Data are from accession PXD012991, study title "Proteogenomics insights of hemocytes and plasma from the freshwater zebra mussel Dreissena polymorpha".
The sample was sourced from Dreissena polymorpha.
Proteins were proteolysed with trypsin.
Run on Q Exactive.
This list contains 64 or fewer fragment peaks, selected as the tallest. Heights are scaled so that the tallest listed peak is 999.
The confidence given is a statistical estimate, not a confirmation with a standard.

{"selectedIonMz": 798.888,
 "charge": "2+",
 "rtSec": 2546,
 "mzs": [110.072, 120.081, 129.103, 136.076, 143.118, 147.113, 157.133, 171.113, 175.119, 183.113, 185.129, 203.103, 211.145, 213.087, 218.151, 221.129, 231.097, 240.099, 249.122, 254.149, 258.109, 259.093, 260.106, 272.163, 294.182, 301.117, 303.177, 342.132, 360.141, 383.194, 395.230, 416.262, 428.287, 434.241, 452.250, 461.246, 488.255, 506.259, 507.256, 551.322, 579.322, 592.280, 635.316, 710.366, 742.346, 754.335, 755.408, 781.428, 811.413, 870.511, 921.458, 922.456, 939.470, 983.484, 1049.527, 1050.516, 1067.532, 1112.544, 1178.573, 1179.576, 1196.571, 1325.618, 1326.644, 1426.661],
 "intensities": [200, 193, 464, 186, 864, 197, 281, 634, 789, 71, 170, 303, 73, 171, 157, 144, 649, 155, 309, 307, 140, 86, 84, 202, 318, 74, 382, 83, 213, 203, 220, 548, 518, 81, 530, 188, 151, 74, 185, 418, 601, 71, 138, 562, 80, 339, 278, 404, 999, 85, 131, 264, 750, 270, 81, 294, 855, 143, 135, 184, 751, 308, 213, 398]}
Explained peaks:
- 136.08: Y immonium
- 143.12: a(2)
- 171.11: b(2)
- 175.12: y(1)
- 203.10: TE-CO internal
- 213.09: TE-H2O internal
- 231.10: TE internal
- 240.10: EQ-H2O internal
- 254.15: b(3)-H2O
- 258.11: EQ internal
- 259.09: EE internal
- 272.16: b(3)
- 303.18: y(2)
- 342.13: TEE-H2O internal
- 360.14: TEE internal
- 383.19: b(4)-H2O
- 416.26: y(3)
- 579.32: y(4)
- 710.37: y(5)
- 811.41: y(6)
- 921.46: y(7)-H2O
- 939.47: y(7)
- 1049.53: y(8)-H2O
- 1067.53: y(8)
- 1178.57: y(9)-H2O
- 1179.58: y(9)-H2O isotope
- 1196.57: y(9)
- 1325.62: y(10)
- 1426.66: y(11)
Proposed peptide: AVTEEQQTMYLQR
Certainty: confident, 99%
Formula: C67H109N19O24S | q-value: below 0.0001 | Organism: Dreissena polymorpha | Order not shown by the fragments: A1-V2